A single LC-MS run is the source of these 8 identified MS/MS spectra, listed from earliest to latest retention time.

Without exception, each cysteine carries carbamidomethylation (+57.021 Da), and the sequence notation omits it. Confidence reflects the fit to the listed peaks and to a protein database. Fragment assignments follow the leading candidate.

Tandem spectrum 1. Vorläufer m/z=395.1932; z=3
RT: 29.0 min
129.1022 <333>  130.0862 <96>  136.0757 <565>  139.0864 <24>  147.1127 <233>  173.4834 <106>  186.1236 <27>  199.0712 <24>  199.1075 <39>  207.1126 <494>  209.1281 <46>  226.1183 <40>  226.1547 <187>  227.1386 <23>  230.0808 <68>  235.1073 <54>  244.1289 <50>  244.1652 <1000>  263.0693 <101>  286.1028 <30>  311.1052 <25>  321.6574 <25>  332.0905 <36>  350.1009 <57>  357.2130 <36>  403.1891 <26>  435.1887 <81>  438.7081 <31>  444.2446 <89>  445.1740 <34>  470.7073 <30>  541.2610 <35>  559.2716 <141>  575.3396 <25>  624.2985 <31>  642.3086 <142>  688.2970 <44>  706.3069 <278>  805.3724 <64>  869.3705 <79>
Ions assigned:
147.1127  y1
244.1652  y2
235.1073  b2
470.7073  b8²⁺
129.1022  y1-H2O
130.0862  y1-NH3
226.1547  y2-H2O
227.1386  y2-NH3
207.1126  a2
244.1289  internal KD
263.0693  internal M[Oxidation]D
311.1052  internal YM[Oxidation]
332.0905  internal M[Oxidation]DS-H2O
350.1009  internal M[Oxidation]DS
357.2130  internal LKD
444.2446  internal DSLK
136.0757  imm Y
Peptide call: AYM[Oxidation]DSLKDPK (good, 90%)
Modified residues: oxidation on M3; Protein's organism: Chlamydomonas reinhardtii; Measured neutral mass: 1182.558 Da

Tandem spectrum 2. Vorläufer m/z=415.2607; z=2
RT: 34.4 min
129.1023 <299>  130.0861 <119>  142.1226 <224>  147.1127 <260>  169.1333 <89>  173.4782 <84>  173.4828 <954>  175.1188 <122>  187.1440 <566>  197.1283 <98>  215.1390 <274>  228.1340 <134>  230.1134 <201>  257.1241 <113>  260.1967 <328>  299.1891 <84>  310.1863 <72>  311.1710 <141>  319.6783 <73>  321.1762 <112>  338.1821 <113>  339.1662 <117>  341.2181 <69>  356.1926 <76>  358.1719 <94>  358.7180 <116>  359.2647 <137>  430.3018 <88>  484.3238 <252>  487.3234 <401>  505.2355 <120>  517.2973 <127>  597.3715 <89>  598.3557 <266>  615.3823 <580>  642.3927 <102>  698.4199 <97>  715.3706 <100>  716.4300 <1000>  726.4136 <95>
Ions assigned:
147.1127  y1
260.1967  y2
359.2647  y3
430.3018  y4
487.3234  y5
615.3823  y6
716.4300  y7
358.7180  y7²⁺
215.1390  b2
129.1023  y1-H2O
130.0861  y1-NH3
598.3557  y6-NH3
698.4199  y7-H2O
197.1283  b2-H2O
187.1440  a2
228.1340  internal GAV
230.1134  internal TQ
257.1241  internal QGA
341.2181  internal GAVL
356.1926  internal QGAV
358.1719  internal TQGA
Peptide call: ITQGAVLK (firm, 99%)
Modified residues: none; Protein's organism: Chlamydomonas reinhardtii; Measured neutral mass: 828.507 Da

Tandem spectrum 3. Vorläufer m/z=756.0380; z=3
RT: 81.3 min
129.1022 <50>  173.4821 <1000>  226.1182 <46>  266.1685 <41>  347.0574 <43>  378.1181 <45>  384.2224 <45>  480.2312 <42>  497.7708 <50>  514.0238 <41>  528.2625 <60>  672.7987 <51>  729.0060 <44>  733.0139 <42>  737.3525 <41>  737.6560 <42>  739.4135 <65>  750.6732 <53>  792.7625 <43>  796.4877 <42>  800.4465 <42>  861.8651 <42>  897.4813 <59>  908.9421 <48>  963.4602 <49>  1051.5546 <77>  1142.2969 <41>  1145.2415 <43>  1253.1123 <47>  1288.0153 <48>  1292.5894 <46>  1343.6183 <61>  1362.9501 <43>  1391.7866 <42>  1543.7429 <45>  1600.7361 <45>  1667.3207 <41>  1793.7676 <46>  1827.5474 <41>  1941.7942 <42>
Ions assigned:
739.4135  y6
897.4813  y8
497.7708  y9²⁺
1051.5546  y10
528.2625  b9²⁺
129.1022  y1-H2O
Peptide call: VDKLM[Oxidation]THDVCGPGTFGIFQK (good, 90%)
Modified residues: oxidation on M5; Protein's organism: Chlamydomonas reinhardtii; Measured neutral mass: 2265.092 Da

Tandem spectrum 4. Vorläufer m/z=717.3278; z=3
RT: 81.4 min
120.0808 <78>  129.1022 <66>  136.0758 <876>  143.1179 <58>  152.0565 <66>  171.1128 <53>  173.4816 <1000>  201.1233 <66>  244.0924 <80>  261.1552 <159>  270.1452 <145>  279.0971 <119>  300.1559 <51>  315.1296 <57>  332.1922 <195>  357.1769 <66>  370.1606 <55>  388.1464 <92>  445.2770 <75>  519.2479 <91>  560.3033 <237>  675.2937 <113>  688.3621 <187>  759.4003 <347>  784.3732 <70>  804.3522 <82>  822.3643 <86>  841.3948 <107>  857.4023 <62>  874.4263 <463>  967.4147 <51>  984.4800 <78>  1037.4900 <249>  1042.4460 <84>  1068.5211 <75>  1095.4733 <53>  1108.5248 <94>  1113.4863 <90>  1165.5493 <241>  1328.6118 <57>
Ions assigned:
261.1552  y2
332.1922  y3
445.2770  y4
560.3033  y5
688.3621  y6
759.4003  y7
874.4263  y8
1037.4900  y9
519.2479  y9²⁺
1108.5248  y10
1165.5493  y11
1328.6118  y12
675.2937  b7
822.3643  b8
1042.4460  b10
1113.4863  b11
129.1022  y1-H2O
857.4023  y8-NH3
270.1452  b3-H2O
357.1769  b4-H2O
804.3522  b8-H2O
967.4147  b9-H2O
1095.4733  b11-H2O
201.1233  internal SI
244.0924  internal QD
279.0971  internal YD
300.1559  internal DLA
315.1296  internal DAQ
388.1464  internal SGQD
120.0808  imm F
136.0758  imm Y
Peptide call: SSISGQDFYGAYDAQDLANK (firm, 99%)
Modified residues: none; Protein's organism: Chlamydomonas reinhardtii; Measured neutral mass: 2148.962 Da

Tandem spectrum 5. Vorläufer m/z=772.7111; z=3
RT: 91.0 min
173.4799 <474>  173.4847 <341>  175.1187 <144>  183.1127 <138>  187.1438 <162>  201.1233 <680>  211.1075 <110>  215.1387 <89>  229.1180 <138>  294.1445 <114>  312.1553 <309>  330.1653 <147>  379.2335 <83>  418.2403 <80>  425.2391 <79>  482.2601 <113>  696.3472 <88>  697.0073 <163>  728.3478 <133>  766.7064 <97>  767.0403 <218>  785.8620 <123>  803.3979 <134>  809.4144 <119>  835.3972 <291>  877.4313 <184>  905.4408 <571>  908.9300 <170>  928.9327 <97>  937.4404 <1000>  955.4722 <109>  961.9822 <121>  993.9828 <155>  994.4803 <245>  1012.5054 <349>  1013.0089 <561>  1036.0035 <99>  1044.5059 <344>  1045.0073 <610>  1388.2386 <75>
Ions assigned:
175.1187  y1
418.2403  y3
809.4144  y6
728.3478  y11²⁺
785.8620  y12²⁺
835.3972  y13²⁺
908.9300  y14²⁺
937.4404  y15²⁺
993.9828  y16²⁺
1044.5059  y17²⁺
229.1180  b2
330.1653  b3
696.3472  y11-CH4SO²⁺
803.3979  y13-CH4SO²⁺
905.4408  y15-CH4SO²⁺
928.9327  y15-NH3²⁺
961.9822  y16-CH4SO²⁺
1012.5054  y17-CH4SO²⁺
211.1075  b2-H2O
312.1553  b3-H2O
425.2391  b4-H2O
482.2601  b5-H2O
201.1233  a2
766.7064  p-H2O³⁺
767.0403  p-NH3³⁺
187.1438  internal TL-CO
215.1387  internal TL
994.4803  y16²⁺ isotope
1013.0089  y17-CH4SO²⁺ isotope
1045.0073  y17²⁺ isotope
Peptide call: EVTLGFVDLM[Oxidation]RDDYVEKDR (firm, 99%)
Modified residues: oxidation on M10; Protein's organism: Chlamydomonas reinhardtii; Measured neutral mass: 2315.111 Da

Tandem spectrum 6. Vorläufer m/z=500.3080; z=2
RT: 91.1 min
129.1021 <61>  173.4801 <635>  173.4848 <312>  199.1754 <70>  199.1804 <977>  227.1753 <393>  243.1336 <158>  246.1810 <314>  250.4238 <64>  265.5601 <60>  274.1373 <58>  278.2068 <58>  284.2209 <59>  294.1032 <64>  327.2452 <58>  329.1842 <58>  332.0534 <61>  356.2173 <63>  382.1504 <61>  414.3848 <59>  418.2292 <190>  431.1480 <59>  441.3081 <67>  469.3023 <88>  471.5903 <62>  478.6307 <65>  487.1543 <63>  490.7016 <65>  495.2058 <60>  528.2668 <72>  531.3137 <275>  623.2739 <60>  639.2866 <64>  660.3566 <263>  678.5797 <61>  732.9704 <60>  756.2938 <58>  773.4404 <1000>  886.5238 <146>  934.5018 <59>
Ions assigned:
246.1810  y2
418.2292  y4
531.3137  y5
660.3566  y6
773.4404  y7
886.5238  y8
227.1753  b2
469.3023  b4
129.1021  y1-H2O
199.1804  a2
441.3081  a4
243.1336  internal LE
356.2173  internal LLE
Peptide call: LLLEIGDVK (firm, 99%)
Modified residues: none; Protein's organism: Chlamydomonas reinhardtii; Measured neutral mass: 998.601 Da

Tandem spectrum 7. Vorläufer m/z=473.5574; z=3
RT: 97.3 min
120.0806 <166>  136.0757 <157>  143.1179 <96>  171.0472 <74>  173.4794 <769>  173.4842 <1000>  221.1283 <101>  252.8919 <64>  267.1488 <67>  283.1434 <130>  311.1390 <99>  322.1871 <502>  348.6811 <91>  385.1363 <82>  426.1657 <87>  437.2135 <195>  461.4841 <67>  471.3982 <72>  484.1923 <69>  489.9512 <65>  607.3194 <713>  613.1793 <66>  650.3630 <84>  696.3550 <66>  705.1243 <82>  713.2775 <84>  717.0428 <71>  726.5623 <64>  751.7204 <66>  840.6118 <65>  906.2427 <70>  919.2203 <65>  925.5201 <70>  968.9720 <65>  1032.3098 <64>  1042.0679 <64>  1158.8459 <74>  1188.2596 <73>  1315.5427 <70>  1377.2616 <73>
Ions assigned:
322.1871  y2
437.2135  y3
607.3194  y5
311.1390  b2
426.1657  b3
713.2775  b6
283.1434  a2
120.0806  imm F
136.0757  imm Y
Peptide call: YFDADTVGLDFR (firm, 99%)
Modified residues: none; Protein's organism: Chlamydomonas reinhardtii; Measured neutral mass: 1417.650 Da

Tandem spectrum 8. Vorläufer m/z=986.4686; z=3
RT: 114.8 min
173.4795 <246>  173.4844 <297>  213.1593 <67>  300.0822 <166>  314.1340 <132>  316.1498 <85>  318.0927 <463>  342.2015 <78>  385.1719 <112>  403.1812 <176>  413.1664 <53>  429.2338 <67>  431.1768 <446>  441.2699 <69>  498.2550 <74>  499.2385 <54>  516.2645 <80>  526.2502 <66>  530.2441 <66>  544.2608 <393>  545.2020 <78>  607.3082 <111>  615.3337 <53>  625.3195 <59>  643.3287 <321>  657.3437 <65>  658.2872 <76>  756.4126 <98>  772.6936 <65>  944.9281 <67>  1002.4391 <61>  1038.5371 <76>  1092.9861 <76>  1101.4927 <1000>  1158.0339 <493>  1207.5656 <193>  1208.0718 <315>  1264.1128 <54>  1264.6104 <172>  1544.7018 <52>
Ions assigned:
607.3082  y5
1038.5371  y8
1544.7018  y12
944.9281  y15²⁺
1002.4391  y16²⁺
1101.4927  y18²⁺
1158.0339  y19²⁺
1207.5656  y20²⁺
1264.1128  y21²⁺
318.0927  b3
431.1768  b4
544.2608  b5
643.3287  b6
756.4126  b7
1092.9861  y18-NH3²⁺
300.0822  b3-H2O
413.1664  b4-H2O
526.2502  b5-H2O
625.3195  b6-H2O
403.1812  a4
516.2645  a5
615.3337  a6
213.1593  internal LV
314.1340  internal PTD
316.1498  internal SDL
342.2015  internal DLL
385.1719  internal PTDA
429.2338  internal SDLL
441.2699  internal DLLV
545.2020  internal PTDAC
658.2872  internal PTDACI
1208.0718  y20²⁺ isotope
Peptide call: DSDLLVLPTDACIFEDDQFRPYAEK (good, 90%)
Modified residues: only the fixed ones; Protein's organism: Chlamydomonas reinhardtii; Measured neutral mass: 2956.384 Da

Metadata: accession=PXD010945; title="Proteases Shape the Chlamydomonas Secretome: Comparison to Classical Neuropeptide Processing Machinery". Sample species: Chlamydomonas reinhardtii. Soluble secretome of mating Chlamydomonas reinhardtii gametes (plus and minus mixed) was analysed to find proteases and cleaved extracellular matrix proteins such as pherophorins. Proteins were fractionated by SDS-PAGE gel slices and identified by LC-MS/MS. Runs are replicate secretome preparations without a comparison between conditions. Sample details: material: soluble secretome of mating gametes; extract: SDS-PAGE gel slice, tryptic digest. The sample was digested using trypsin. Precursors were fragmented using HCD; instrument: Orbitrap Fusion.